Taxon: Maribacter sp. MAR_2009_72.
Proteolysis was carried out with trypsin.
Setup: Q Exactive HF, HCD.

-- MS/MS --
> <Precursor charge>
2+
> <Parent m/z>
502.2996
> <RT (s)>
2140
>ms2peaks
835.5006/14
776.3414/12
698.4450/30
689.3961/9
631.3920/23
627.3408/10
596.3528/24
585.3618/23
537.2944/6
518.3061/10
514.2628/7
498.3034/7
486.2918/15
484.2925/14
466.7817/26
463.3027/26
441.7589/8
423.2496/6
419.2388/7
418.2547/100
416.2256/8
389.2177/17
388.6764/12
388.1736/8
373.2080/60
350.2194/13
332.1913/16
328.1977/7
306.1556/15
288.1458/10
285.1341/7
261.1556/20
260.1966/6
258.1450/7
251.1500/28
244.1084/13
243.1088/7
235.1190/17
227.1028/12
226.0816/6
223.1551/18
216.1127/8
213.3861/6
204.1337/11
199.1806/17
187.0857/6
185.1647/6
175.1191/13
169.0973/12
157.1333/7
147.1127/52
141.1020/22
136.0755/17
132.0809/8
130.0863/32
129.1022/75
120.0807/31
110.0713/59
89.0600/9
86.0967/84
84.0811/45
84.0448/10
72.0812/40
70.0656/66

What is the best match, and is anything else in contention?
APHLVLPEK
Reliability: almost certain
Alternative assignments: none found

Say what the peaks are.
imm(P) (70.0656); imm(V) (72.0812); imm(E-H2O) (84.0448); imm(K-NH3) (84.0811); imm(L/I) (86.0967); imm(H) (110.0713); y_1-H2O (129.1022); y_1-NH3 (130.0863); a_2 (141.1020); y_1 (147.1127); b_2 (169.0973); HL-CO internal (223.1551); PE internal (227.1028); PH internal (235.1190); HL internal (251.1500); y_2-H2O (258.1450); b_3-H2O (288.1458); b_3 (306.1556); HLV internal (350.2194); y_3 (373.2080); y_7 2+ (418.2547); b_4 (419.2388); HLVL internal (463.3027); y_8 2+ (466.7817); y_4 (486.2918); b_5 (518.3061); y_5 (585.3618); b_6 (631.3920); y_6 (698.4450); y_7 (835.5006)

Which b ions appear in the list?
b2, b3, b4, b5 and b6.